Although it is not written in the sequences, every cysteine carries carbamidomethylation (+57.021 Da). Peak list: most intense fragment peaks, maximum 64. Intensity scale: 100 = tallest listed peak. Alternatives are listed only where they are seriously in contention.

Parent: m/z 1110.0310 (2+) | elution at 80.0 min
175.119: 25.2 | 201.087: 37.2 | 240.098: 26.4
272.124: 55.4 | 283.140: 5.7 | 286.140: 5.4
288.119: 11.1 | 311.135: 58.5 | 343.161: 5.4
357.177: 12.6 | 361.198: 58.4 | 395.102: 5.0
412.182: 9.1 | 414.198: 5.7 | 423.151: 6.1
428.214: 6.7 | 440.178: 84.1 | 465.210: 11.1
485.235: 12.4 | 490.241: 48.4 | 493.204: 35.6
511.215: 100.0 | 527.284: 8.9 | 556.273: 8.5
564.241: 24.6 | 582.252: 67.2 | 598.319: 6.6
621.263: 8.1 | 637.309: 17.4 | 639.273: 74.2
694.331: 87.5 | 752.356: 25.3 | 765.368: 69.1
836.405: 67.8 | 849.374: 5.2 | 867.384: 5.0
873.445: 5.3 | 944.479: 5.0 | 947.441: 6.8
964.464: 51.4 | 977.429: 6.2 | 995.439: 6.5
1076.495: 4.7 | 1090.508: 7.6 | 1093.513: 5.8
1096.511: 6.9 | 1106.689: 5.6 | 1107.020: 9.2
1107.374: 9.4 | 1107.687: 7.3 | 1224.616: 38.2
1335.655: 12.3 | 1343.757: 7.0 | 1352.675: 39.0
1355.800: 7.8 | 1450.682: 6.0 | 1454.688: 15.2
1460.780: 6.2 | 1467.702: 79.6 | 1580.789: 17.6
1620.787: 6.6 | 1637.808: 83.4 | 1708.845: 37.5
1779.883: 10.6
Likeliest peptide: (pyro)-QQAEAAGLDQIFQAAGFEWR
Certainty: 99%
Formula: C100H143N27O31
Calculated monoisotopic mass: 2218.0443 Da
Mass error: +1.4 ppm
Explained intensity: 91%
Backbone bonds with an ion: 17 of 19
Measured neutral mass: 2218.047 Da
Order not fixed by the main ion series: Q1-Q2, I11-F12
Peak assignments:
y1 175.119
y2 361.198
y3 490.241
y4 637.309
y5 694.331
y6 765.368
y7 836.405
y8 964.464
y10 1224.616
y11 1352.675
y12 1467.702
y13 1580.789
y14 1637.808
y15 1708.845
y16 1779.883
b2 240.098
b3 311.135
b4 440.178
b5 511.215
b6 582.252
b7 639.273
b8 752.356
b9 867.384
b10 995.439
b14 1454.688
y8-17 947.441
y9-18 1093.513
y11-17 1335.655
y12-17 1450.682
y14-17 1620.787
b4-17 423.151
b5-18 493.204
b6-18 564.241
b7-18 621.263
b9-18 849.374
b10-18 977.429
b11-18 1090.508
a3 283.140
a4 412.182
internal AE 201.087
internal AEA 272.124
internal GLD 286.140
internal AEAA 343.161
internal LDQ 357.177
internal GLDQ 414.198

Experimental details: Source organism: Synechocystis sp. PCC 6803 substr. GT-I. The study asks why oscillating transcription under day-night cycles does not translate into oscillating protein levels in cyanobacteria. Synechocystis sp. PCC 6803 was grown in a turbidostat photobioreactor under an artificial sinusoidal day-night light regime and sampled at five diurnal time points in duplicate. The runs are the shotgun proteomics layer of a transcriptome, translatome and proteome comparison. Conditions of this sample: strain: PCC 6803 substrain GT-I; material: cells; medium: BG-11; setting: turbidostat photobioreactor, artificial day-night light regime, 7% CO2. The peptides come from proteins digested with trypsin. Measured on Q Exactive HF (HCD).